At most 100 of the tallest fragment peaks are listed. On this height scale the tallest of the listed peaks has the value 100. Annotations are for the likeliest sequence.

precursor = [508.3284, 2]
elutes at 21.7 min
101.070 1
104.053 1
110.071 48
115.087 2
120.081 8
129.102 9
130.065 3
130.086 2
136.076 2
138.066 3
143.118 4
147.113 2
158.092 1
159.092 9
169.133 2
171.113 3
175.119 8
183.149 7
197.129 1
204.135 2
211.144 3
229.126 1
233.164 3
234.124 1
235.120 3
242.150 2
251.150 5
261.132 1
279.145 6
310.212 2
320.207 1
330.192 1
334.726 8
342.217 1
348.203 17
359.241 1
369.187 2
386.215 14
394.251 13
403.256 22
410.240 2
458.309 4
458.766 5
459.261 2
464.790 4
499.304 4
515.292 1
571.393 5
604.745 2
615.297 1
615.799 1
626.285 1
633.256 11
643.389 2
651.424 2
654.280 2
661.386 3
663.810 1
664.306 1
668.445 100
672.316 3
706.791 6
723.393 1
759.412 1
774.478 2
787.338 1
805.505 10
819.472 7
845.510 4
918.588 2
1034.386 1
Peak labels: 175.119 -> y1; 359.241 -> y3; 458.309 -> y4; 571.393 -> y5; 668.445 -> y6; 334.726 -> y6^2; 805.505 -> y7; 403.256 -> y7^2; 918.588 -> y8; 211.144 -> b2; 348.203 -> b3; 158.092 -> y1-17; 342.217 -> y3-17; 651.424 -> y6-17; 330.192 -> b3-18; 183.149 -> a2; 320.207 -> a3; 235.120 -> int(HP); 251.150 -> int(LH); 310.212 -> int(PIV); 110.071 -> immonium H
Peptide matches:
1. PLHPIVLAR | 99%
Precursor mass error: +8.3 ppm | Explained intensity: 60% | Cleavages seen: 7 of 8 | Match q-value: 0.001 | Protein match: Peptidase M20 (Amuc_1759, B2UMM1) | Observed mass: 1014.642 Da

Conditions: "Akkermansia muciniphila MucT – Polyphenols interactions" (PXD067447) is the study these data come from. The sample was sourced from Akkermansia muciniphila ATCC BAA-835. The protease here was trypsin. Mass spectrometer: Orbitrap Exploris 480. Fragmentation method: HCD.